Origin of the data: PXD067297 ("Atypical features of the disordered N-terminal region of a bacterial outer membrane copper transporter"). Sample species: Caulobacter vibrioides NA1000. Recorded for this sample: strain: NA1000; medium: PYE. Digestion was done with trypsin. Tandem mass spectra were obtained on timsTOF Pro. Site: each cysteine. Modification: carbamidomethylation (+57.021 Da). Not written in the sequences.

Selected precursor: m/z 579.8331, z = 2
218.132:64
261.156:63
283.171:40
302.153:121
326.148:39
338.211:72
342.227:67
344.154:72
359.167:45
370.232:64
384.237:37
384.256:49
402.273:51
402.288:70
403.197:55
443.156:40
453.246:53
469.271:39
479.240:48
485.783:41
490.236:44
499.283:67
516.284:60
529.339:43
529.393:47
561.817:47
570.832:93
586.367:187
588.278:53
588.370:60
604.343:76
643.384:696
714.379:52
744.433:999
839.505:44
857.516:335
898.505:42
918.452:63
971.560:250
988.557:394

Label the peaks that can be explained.
529.339 is y5 | 586.367 is y6 | 643.384 is y7 | 744.433 is y8 | 857.516 is y9 | 988.557 is y10 | 302.153 is b3 | 516.284 is b5 | 384.256 is y3-NH3 | 839.505 is y9-H2O | 485.783 is y10-H2O^2 | 570.832 is parent-H2O^2 | 403.197 is int MLTG

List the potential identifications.
GIMLTGGGALLR - 99%

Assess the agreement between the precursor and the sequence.
Computed m/z 579.8368, giving -6.4 ppm error.

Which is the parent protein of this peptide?
Cell shape-determining protein MreB (mreB, A0A0H3C7V4), residues 289 to 300.